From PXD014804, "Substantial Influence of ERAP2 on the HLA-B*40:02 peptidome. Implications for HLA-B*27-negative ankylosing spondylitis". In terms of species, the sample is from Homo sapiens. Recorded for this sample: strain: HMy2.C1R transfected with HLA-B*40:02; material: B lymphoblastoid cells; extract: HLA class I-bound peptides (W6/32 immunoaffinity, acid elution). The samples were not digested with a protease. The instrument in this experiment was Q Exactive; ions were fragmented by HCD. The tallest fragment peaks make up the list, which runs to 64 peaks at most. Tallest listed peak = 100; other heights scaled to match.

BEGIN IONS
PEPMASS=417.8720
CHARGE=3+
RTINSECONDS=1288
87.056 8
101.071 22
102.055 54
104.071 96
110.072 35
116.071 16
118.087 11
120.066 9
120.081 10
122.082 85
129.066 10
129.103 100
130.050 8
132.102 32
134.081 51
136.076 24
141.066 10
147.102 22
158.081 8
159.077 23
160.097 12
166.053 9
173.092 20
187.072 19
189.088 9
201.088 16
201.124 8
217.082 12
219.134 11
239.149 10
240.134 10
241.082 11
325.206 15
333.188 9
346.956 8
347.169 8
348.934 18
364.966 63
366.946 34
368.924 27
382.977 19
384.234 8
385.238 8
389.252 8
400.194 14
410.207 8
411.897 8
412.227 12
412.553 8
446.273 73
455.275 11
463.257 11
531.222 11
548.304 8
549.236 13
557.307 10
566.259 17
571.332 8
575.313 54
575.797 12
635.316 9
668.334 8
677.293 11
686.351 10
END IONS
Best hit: KEM(+15.99)GSQEGTRL [0.99]
Modifications: oxidation on M3
Chemical formula: C49H86N16O20S
Intensity explained: 23%
Bonds covered: 5 of 10
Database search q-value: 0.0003
Protein match: Telomerase-binding protein EST1A (SMG6, Q86US8)
Position in protein: 1165-1175
Protein's organism: Homo sapiens
Observed mass: 1250.594 Da
Peak labels:
Imm-Q 101.071
Imm-E 102.055
y1+ 132.102
b2-H2O+ 240.134
y3+ 389.252
y4+ 446.273
b5-H2O+ 531.222
b5+ 549.236
y5-H2O+ 557.307
y5+ 575.313
b6+ 677.293
y6-NH3+ 686.351